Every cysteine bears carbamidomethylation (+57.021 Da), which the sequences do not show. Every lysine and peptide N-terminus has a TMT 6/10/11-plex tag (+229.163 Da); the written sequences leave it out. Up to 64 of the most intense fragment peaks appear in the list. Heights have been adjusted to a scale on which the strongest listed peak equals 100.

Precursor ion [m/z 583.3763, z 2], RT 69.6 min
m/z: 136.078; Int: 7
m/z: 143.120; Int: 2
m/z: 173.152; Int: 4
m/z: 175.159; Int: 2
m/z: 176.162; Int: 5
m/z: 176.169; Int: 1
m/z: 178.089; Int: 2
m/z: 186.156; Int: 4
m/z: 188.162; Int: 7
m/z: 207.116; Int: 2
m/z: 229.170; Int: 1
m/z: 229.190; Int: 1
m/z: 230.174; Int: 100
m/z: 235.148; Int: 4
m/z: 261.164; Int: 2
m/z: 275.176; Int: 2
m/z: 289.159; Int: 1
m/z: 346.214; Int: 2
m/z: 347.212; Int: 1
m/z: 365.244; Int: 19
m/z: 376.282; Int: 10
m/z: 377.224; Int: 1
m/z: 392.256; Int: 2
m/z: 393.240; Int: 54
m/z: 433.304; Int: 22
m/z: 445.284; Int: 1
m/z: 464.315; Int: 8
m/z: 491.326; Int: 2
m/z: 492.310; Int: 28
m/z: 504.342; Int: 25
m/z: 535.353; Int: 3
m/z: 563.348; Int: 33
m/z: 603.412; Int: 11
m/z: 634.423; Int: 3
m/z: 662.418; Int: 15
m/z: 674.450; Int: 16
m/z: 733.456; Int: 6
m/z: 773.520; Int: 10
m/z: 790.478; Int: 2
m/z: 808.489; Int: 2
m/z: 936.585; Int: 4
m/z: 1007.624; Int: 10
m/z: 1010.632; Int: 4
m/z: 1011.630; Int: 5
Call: YVAVAGK
ID confidence: high, 99%
Mods: only the fixed ones; Formula: C49[13C]8H94N10[15N]2O13; Mass error: +9.3 ppm; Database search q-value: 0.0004; Organism: Desulfitobacterium hafniense; Measured neutral mass: 1164.738 Da; Order not fixed by the main ion series: none
Marked peaks:
m/z: 136.078; Int: 7 "immonium Y"
m/z: 143.120; Int: 2 "?"
m/z: 173.152; Int: 4 "?"
m/z: 175.159; Int: 2 "?"
m/z: 176.162; Int: 5 "?"
m/z: 176.169; Int: 1 "?"
m/z: 178.089; Int: 2 "?"
m/z: 186.156; Int: 4 "?"
m/z: 188.162; Int: 7 "?"
m/z: 207.116; Int: 2 "?"
m/z: 229.170; Int: 1 "?"
m/z: 229.190; Int: 1 "?"
m/z: 230.174; Int: 100 "tag ion"
m/z: 235.148; Int: 4 "?"
m/z: 261.164; Int: 2 "?"
m/z: 275.176; Int: 2 "?"
m/z: 289.159; Int: 1 "?"
m/z: 346.214; Int: 2 "?"
m/z: 347.212; Int: 1 "?"
m/z: 365.244; Int: 19 "a1"
m/z: 376.282; Int: 10 "y1"
m/z: 377.224; Int: 1 "?"
m/z: 392.256; Int: 2 "?"
m/z: 393.240; Int: 54 "b1"
m/z: 433.304; Int: 22 "y2"
m/z: 445.284; Int: 1 "?"
m/z: 464.315; Int: 8 "a2"
m/z: 491.326; Int: 2 "?"
m/z: 492.310; Int: 28 "b2"
m/z: 504.342; Int: 25 "y3"
m/z: 535.353; Int: 3 "a3"
m/z: 563.348; Int: 33 "b3"
m/z: 603.412; Int: 11 "y4"
m/z: 634.423; Int: 3 "a4"
m/z: 662.418; Int: 15 "b4"
m/z: 674.450; Int: 16 "y5"
m/z: 733.456; Int: 6 "b5"
m/z: 773.520; Int: 10 "y6"
m/z: 790.478; Int: 2 "b6"
m/z: 808.489; Int: 2 "?"
m/z: 936.585; Int: 4 "?"
m/z: 1007.624; Int: 10 "?"
m/z: 1010.632; Int: 4 "?"
m/z: 1011.630; Int: 5 "?"

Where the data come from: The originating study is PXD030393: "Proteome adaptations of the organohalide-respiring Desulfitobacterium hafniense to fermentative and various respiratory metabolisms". organism=Desulfitobacterium hafniense DCB-2. Recorded for this sample: strain: DCB-2; material: cells; extract: OFF-Gel peptide fraction; fraction: 12. Proteins were proteolysed with trypsin. The mass spectrometer used was Orbitrap Fusion Lumos, with HCD as the fragmentation method.